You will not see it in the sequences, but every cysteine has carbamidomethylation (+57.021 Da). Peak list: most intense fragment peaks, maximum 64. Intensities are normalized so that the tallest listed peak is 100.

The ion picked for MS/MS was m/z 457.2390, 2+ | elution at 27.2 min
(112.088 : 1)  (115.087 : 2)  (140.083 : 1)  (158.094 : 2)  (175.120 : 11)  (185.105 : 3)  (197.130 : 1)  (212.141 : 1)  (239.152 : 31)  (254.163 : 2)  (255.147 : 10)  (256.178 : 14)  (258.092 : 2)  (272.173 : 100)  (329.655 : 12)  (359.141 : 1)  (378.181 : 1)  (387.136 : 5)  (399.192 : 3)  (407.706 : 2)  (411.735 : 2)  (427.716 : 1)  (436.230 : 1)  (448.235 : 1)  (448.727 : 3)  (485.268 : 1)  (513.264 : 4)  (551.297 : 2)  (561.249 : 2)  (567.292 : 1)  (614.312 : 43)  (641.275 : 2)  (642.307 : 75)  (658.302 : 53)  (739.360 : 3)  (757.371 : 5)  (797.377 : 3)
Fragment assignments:
  112.088 imm. R-NH3
  158.094 y1-NH3+
  175.120 y1+
  239.152 b2-NH3+
  254.163 y2-H2O+
  255.147 y2-NH3+
  256.178 b2+
  258.092 internal PC
  272.173 y2+
  329.655 y5++
  387.136 internal PCE
  399.192 y6-NH3++
  407.706 y6++
  448.235 prec-H2O++
  448.727 prec-NH3++
  485.268 a4+
  513.264 b4+
  561.249 y4+
  614.312 a5+
  641.275 y5-NH3+
  642.307 b5+
  658.302 y5+
  739.360 b6+
  797.377 y6-NH3+
Best candidate: VRPCEPR
Assignment confidence: 0.99
Could also be: -
Modifications: only the fixed ones
Elemental formula: C37H64N14O11S
Monoisotopic mass: 912.4600 Da
Matched intensity: 94%
Stretches of unproven order: none

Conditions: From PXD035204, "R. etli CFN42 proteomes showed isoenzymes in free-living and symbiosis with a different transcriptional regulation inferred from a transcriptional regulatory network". The sample originates from Rhizobium etli CFN 42. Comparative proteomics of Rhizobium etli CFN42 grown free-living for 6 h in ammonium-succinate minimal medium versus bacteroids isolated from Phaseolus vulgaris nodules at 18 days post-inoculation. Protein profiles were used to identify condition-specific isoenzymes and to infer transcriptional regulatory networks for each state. Sample details: strain: CFN42; material: bacteroids from root nodules; setting: symbiosis with Phaseolus vulgaris; time: 18 days post-inoculation. Protease for the digest: trypsin. Instrument: LTQ (fragmentation by HCD).